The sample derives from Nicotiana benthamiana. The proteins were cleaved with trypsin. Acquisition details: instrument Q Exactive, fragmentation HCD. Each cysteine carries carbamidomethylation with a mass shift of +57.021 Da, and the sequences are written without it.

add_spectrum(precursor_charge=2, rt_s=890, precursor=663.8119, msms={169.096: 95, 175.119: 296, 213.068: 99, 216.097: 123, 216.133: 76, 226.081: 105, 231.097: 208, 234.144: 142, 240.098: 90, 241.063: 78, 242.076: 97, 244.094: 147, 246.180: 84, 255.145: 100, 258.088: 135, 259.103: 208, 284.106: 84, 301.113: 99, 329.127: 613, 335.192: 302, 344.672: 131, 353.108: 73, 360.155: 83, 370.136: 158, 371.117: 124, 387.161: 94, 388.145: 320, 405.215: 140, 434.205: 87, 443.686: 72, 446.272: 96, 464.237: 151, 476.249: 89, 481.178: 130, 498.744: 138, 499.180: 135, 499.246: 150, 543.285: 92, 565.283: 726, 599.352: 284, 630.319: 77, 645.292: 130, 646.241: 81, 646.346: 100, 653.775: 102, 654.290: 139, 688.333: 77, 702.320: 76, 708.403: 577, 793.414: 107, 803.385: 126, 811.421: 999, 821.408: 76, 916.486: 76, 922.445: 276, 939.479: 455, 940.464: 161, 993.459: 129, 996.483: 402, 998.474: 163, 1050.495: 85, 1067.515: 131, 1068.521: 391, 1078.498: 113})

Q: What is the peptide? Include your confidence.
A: SGNEQFVTETSK (0.99)

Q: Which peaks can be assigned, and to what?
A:
internal NE-28 216.097
y2-18 216.133
internal NE-18 226.081
internal TE 231.097
y2 234.144
b3-17 242.076
internal NE 244.094
b3 259.103
internal GNE 301.113
y3 335.192
b4-18 370.136
b4-17 371.117
b4 388.145
y4 464.237
internal QFVT 476.249
b5-17 499.180
y5 565.283
b6-17 646.241
y6-18 646.346
y7-18 793.414
y7 811.421
y8-17 922.445
y8 939.479
y9 1068.521

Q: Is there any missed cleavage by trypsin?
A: It has none.